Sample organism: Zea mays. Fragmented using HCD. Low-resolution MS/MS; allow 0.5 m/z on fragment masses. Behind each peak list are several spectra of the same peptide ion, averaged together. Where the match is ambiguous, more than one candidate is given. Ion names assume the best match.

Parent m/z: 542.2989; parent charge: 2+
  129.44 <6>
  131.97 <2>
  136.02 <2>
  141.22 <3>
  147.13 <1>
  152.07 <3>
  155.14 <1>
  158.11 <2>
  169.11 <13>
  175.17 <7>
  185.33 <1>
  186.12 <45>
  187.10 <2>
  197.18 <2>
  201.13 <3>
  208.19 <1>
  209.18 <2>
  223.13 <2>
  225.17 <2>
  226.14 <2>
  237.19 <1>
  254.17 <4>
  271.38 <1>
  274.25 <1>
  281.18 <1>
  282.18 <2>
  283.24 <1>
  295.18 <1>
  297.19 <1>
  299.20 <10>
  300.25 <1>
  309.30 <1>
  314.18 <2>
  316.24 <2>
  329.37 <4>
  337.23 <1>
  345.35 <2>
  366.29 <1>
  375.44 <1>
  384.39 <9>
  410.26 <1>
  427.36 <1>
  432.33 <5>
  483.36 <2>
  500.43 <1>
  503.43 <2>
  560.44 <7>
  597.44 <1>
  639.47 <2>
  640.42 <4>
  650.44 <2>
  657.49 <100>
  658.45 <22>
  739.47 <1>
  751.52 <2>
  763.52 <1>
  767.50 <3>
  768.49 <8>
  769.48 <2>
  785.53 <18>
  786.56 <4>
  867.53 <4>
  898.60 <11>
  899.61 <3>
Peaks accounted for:
657.49 → y7
186.12 → b2
658.45 → y7 iso1
785.53 → y8
169.11 → b2-17
898.60 → y9
299.20 → b3
384.39 → y8-18(2+)
768.49 → y8-17
560.44 → y6
175.17 → y1
432.33 → y4
786.56 → y8 iso1
329.37 → y7(2+)
640.42 → y7-17
899.61 → y9 iso1
767.50 → y8-18
282.18 → b3-17
769.48 → y8-17 iso1
ID: GQIQPGASAVR
ID confidence: high, 99%
Mods: none
Order not fixed by the main ion series: G1-Q2, G6-A7, S8-V10